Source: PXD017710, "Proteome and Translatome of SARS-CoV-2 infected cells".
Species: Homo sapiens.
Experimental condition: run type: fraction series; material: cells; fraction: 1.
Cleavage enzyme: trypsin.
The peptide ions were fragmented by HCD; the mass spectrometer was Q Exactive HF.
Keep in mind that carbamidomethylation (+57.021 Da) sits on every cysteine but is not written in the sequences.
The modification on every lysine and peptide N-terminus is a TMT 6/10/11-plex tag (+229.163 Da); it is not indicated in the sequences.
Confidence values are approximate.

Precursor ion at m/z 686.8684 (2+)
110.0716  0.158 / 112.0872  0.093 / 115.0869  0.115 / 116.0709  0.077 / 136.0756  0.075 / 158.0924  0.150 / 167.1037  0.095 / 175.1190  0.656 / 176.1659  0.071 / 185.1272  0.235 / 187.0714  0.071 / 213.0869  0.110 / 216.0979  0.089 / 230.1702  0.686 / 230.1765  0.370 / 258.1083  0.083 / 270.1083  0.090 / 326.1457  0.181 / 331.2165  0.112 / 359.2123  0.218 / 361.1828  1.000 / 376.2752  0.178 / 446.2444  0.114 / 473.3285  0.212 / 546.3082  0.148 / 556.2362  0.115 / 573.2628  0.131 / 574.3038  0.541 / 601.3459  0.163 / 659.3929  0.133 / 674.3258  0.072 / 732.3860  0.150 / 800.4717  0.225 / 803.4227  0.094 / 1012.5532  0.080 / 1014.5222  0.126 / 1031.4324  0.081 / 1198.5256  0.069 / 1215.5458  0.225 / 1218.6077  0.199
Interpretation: ESQLLPDGER
ID confidence: very high
Next best: -
Molecular formula: C55[13C]4H98N15[15N]O21
Monoisotopic mass: 1371.7197 Da
Error: +1.9 ppm
Intensity explained: 61%
Backbone bonds with an ion: 6 of 9
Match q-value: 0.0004
Source protein: Mitotic deacetylase-associated SANT domain protein (MIDEAS, Q6PJG2)
Organism: Homo sapiens
Residues whose order the peaks leave open: P6-D7, G8-E9
Fragment ions:
175.1190: y1
361.1828: y3
573.2628: y5
1014.5222: y9
359.2123: b1
446.2444: b2
574.3038: b3
800.4717: b5
1012.5532: b7
158.0924: y1-17
556.2362: y5-17
331.2165: a1
546.3082: a3
187.0714: internal GE
213.0869: internal PD
216.0979: internal SQ
270.1083: internal PDG
112.0872: imm R-17
230.1702: cleaved tag